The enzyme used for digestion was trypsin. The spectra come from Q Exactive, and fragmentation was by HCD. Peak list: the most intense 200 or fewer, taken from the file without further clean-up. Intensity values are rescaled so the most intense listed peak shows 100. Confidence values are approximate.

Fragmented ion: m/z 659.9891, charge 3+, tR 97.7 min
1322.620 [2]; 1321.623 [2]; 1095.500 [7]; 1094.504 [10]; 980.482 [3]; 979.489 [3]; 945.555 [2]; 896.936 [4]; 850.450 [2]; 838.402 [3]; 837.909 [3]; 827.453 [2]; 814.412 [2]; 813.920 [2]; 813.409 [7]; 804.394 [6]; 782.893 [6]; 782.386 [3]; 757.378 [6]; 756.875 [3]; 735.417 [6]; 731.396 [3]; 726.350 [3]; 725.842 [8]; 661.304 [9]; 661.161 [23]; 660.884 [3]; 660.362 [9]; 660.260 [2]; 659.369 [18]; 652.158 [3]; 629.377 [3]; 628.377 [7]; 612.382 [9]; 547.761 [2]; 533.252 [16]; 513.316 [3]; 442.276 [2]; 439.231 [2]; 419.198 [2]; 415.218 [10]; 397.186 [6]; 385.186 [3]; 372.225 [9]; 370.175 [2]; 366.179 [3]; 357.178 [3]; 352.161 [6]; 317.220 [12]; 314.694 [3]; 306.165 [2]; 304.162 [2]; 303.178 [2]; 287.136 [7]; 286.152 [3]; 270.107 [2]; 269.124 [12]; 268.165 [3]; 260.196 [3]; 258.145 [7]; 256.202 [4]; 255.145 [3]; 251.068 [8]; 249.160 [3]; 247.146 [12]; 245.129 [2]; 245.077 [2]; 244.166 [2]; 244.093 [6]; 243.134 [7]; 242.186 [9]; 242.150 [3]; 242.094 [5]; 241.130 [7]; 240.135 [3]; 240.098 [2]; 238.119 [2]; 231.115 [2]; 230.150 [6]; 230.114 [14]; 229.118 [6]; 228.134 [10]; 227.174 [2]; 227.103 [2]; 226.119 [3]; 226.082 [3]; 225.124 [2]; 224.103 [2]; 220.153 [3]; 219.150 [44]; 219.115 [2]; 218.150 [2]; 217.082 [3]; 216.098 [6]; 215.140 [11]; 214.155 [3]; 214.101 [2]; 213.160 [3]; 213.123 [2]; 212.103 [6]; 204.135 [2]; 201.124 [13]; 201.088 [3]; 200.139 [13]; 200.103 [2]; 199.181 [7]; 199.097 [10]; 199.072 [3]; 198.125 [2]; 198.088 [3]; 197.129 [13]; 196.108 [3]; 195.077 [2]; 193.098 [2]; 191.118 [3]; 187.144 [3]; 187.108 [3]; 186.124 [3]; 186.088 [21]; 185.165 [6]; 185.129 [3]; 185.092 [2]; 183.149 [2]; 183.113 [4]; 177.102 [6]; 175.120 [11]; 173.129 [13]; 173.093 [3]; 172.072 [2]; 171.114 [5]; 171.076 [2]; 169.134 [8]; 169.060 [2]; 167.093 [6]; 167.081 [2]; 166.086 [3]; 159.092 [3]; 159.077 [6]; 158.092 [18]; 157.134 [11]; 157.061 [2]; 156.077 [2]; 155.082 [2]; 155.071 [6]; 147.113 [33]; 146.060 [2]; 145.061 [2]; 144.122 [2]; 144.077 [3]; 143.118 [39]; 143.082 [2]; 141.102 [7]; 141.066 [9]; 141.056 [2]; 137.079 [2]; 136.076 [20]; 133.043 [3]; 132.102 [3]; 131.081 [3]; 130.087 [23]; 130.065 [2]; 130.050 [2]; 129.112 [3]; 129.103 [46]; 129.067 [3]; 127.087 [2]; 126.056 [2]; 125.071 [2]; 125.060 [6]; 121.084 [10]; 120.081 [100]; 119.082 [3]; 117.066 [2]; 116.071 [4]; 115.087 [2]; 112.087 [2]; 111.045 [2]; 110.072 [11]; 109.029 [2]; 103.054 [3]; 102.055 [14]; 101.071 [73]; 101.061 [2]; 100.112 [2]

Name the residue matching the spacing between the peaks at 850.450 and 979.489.
Difference 129.039, in line with glutamate (E) (residue mass 129.043).

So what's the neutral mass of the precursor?
By the relation M = (m/z − 1.00728) × 3, M is 1976.945 Da.

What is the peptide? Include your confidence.
[Carbamidomethyl]-AGTQIENIDEDFRDGLK - fairly confident

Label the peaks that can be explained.
  101.071 a1
  102.055 imm(E)
  112.087 imm(R-NH3)
  120.081 imm(F)
  121.084 imm(F) isotope
  129.067 b1
  129.103 y1-H2O
  129.112 imm(R)
  130.087 y1-NH3
  147.113 y1
  158.092 a2
  186.088 b2
  242.186 y2-H2O
  260.196 y2
  269.124 b3-H2O
  287.136 b3
  317.220 y3
  357.178 internal-IEN
  397.186 b4-H2O
  415.218 y4-NH3
  547.761 y9^2+
  725.842 y12^2+
  726.350 y12^2+ isotope
  735.417 y6
  782.386 y13^2+
  837.909 y14-NH3^2+
  850.450 y7
  896.936 y15^2+
  979.489 y8
  1094.504 y9
  1095.500 y9 isotope
  1321.623 y11
  1322.620 y11 isotope

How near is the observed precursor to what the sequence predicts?
With a calculated m/z of 659.9886, the error comes to +0.8 ppm.